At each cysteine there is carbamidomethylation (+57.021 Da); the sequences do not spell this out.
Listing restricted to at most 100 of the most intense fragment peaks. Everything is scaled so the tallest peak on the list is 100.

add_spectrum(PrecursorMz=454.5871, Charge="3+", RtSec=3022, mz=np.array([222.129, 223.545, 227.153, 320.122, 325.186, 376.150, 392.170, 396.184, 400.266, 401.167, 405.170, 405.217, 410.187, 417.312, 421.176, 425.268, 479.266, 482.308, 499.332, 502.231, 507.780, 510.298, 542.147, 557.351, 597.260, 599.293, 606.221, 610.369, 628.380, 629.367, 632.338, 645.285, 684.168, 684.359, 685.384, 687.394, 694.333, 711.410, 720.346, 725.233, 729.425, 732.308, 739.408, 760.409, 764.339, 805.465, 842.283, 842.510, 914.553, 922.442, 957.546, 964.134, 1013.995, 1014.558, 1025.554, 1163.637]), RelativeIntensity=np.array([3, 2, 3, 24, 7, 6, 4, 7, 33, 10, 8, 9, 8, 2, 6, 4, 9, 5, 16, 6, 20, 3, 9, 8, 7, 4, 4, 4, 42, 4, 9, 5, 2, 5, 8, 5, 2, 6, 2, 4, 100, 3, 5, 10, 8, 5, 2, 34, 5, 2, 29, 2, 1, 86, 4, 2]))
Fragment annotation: 405.217 (b4), 479.266 (y7 2+), 507.780 (y8 2+), 687.394 (y5), 957.546 (y7), 1014.558 (y8)
Shortlist:
#1 ALYGRNLENRR | 70%
Neutral mass: 1360.739 Da

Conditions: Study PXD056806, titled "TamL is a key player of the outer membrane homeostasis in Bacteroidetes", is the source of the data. The specimen is from Flavobacterium johnsoniae. Experimental condition: medium: CYE medium. Enzyme used for proteolysis: trypsin. Mass spectrometer: timsTOF Pro.